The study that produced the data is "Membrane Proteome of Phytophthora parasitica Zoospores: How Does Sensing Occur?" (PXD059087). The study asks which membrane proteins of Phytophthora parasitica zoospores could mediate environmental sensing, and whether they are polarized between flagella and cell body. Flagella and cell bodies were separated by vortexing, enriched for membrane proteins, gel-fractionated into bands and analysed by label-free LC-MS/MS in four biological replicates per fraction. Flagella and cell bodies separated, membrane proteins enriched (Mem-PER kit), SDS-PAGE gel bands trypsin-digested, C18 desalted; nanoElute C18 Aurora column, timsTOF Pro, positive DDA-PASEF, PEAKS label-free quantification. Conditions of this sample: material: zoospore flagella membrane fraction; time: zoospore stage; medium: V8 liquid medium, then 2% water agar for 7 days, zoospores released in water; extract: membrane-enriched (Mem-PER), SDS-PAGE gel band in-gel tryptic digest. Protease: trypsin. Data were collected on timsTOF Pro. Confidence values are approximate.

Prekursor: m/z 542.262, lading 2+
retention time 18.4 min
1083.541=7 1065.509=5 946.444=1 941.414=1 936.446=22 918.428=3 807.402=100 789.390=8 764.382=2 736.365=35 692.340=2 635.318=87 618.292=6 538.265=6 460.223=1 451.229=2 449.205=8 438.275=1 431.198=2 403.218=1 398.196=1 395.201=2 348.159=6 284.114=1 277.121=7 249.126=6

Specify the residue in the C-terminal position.
R, that is, arginine.

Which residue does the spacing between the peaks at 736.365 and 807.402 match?
A residue mass of 71.037, that of alanine (A), matches the observed gap of 71.037.

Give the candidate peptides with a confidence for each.
FEATPSFER, 0.99

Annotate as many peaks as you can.
451.229 [y3], 538.265 [y4], 635.318 [y5], 736.365 [y6], 807.402 [y7], 936.446 [y8], 277.121 [b2], 348.159 [b3], 449.205 [b4], 618.292 [y5-NH3], 789.390 [y7-H2O], 395.201 [y7-H2O 2+], 918.428 [y8-H2O], 431.198 [b4-H2O], 249.126 [a2]